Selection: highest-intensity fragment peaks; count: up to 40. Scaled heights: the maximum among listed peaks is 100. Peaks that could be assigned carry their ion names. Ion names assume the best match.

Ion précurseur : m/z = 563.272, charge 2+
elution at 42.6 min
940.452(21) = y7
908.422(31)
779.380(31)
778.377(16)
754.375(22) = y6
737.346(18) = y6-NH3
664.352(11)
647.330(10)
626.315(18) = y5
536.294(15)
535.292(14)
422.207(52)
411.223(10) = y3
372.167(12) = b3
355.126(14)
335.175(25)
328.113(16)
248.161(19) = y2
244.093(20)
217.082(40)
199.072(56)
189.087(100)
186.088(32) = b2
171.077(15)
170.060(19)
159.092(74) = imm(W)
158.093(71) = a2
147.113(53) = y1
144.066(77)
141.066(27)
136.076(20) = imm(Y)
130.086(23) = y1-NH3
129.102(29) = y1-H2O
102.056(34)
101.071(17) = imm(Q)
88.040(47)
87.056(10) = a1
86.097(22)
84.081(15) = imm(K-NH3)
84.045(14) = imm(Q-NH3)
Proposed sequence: NAWQNTYTK - confident
Mods: none; Calculated monoisotopic mass: 1124.5251 Da; Intensity explained: 41%; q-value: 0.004; Organism: Caenorhabditis elegans; Observed mass: 1124.529 Da; Order not fixed by the main ion series: N1-A2, N5-T6

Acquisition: The study covers Caenorhabditis elegans and Homo sapiens. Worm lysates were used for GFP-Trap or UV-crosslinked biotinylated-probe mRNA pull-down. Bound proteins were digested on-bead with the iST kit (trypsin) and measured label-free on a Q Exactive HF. The proteins had been digested by trypsin. Instrument = Q Exactive HF; fragmentation = HCD.